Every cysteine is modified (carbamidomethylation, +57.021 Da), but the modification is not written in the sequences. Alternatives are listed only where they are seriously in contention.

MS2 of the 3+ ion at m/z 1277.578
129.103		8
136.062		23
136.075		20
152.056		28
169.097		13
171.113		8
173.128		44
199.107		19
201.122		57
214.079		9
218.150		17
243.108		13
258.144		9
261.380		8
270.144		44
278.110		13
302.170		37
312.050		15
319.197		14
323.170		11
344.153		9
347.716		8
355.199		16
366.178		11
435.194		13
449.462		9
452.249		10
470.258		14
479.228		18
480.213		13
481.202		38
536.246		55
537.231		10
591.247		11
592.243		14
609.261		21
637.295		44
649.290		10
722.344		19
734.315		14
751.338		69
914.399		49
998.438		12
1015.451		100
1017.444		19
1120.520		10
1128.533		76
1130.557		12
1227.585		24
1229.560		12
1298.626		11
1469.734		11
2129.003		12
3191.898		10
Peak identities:
218.150  y2+ +AK
319.197  y3+ +T
479.228  y4+ +C
536.246  y5+ +G
637.295  y6+ +T
751.338  y7+ +N
914.399  y8+ +Y
1015.451  y9+ +T
1128.533  y10+ +I
1227.585  y11+ +V
1298.626  y12+ +A
201.122  b2+ +TV
302.170  b3+ +T
470.258  b5+ +PA
129.103  y1-H2O+
734.315  y7-NH3+
452.249  b5-H2O+
173.128  a2+
169.097  int(PA)
171.113  int(AV)
199.107  int(TP)
243.108  int(GNA)
270.144  int(TPA)
323.170  int(PAPG)
344.153  int(TGNA)
366.178  int(PGPN)
481.202  int(PGPND)
609.261  int(PGPNDQ)
136.075  Imm-Y
Top hit: TVTPAPGPNDQITENYSGSGCGGTGNAVITYNTGCTAK
Reliability: 0.90
Mods: only the fixed ones; Formula: C158H248N46O61S2; Calculated mass: 3829.7159 Da; Matched intensity: 73%; Bonds covered: 14 of 37; Taxon: Planoprotostelium fungivorum; Residues the ladder does not order: T1-V2, P4-A5, P6-N26, A37-K38

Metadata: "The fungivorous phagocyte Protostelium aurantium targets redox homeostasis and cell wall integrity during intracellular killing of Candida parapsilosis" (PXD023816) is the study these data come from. The study covers Lodderomyces parapsilosis and Planoprotostelium fungivorum. Protease: trypsin. The instrument was Q Exactive HF.